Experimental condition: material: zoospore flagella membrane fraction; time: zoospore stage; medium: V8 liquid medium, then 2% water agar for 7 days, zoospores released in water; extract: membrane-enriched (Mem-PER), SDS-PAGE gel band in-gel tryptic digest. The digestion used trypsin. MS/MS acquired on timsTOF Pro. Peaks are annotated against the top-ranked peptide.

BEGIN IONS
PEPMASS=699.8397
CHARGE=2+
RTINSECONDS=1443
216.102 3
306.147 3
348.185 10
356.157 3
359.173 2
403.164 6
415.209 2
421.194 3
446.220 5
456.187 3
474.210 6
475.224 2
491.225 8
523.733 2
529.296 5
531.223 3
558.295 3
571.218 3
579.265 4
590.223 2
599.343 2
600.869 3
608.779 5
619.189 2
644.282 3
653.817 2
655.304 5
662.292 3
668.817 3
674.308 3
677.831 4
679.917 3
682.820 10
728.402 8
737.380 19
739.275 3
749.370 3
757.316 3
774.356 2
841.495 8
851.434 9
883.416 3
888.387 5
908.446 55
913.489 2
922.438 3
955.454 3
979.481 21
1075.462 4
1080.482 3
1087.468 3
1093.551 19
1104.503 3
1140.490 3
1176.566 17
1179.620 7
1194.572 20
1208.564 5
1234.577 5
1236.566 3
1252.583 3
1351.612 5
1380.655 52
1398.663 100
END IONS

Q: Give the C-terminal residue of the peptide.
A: Lysine, written K.

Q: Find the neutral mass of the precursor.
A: 1397.665 Da, found by subtracting 1.00728 from the m/z and multiplying the difference by 2.

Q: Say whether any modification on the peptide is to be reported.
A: No reportable modification.

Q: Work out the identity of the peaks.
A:
348.185	y_4+
737.380	y_7+ +FLE
851.434	y_8+ +N
908.446	y_9+ +G
979.481	y_10+ +A
1194.572	y_12+ +TN
306.147	b_3+ +FGT
491.225	b_5+ +NA
662.292	b_7+ +GN
922.438	b_9+ +FL
446.220	y_9-NH3++
1176.566	y_12-H2O+
1234.577	y_13-NH3+
403.164	b_4-NH3+
531.223	b_6-NH3+
644.282	b_7-H2O+
1398.663	precursor+

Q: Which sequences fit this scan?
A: FGTNAGNFLEGGSK
P(correct): 0.99

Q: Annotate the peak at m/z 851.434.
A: m/z: 851.434 | Ion: y_8+ | Description: the last 8 residues (NFLEGGSK), charge 1+